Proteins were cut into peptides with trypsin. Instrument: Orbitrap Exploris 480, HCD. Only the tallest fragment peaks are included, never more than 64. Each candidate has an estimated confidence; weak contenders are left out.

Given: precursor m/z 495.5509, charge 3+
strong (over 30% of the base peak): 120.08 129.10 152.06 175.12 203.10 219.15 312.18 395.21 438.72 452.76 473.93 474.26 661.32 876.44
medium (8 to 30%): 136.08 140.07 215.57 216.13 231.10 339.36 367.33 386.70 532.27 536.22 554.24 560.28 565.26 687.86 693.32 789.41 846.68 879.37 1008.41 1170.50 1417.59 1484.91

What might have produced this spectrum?
TEFVEGEEHDHR
Confidence in the match: 99%
Alternatives: n/a

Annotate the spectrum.
120.08: imm(F)
175.12: y1
203.10: a2
231.10: b2
312.18: y2
554.24: y9^2+
879.37: y7
1008.41: y8